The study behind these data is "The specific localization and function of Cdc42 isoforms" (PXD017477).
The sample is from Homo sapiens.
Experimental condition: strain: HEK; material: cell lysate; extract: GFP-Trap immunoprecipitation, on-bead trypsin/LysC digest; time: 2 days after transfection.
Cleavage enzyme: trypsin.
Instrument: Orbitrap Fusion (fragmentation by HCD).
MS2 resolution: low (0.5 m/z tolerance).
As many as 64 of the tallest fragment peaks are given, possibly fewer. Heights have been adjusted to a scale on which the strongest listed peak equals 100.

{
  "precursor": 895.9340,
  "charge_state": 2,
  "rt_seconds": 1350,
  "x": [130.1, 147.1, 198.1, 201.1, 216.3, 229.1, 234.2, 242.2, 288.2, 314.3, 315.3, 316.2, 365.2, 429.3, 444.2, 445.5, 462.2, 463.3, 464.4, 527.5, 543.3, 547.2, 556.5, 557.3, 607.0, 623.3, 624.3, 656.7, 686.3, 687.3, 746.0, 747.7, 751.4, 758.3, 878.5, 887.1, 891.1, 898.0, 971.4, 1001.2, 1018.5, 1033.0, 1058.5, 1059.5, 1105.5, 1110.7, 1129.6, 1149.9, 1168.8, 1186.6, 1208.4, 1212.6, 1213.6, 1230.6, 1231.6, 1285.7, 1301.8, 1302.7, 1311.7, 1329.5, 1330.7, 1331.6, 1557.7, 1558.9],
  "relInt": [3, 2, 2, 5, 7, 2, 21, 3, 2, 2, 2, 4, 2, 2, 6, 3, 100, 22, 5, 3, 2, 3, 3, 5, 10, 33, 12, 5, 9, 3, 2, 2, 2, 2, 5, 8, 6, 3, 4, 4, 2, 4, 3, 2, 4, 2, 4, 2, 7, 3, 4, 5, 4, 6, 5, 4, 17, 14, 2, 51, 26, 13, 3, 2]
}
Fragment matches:
y1	147.1
y2	234.2
y3	365.2
y4	462.2
y11	1105.5
b5	557.3
b6	686.3
b9	971.4
b10	1058.5
b11	1129.6
b12	1230.6
b13	1329.5
b15	1557.7
y1-NH3	130.1
y2-H2O	216.3
y4-H2O	444.2
y5-H2O	543.3
b12-H2O	1212.6
b12-H2O(2+)	607.0
b13-H2O	1311.7
a13	1301.8
parent-H2O(2+)	887.1
y4 M+1	463.3
b6 M+1	687.3
b10 M+1	1059.5
b12 M+1	1231.6
b13 M+1	1330.7
Best match: RAAEEEPSTSATVPMSK, almost certain
Elemental formula: C73H123N21O29S
Monoisotopic mass: 1789.8516 Da
Error: +1.0 ppm
Explained intensity: 65%
Bond coverage: 10 of 16
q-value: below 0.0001
From protein: RING-type E3 ubiquitin-protein ligase PPIL2 (PPIL2, Q13356)
Protein positions: 491-507
Protein's organism: Homo sapiens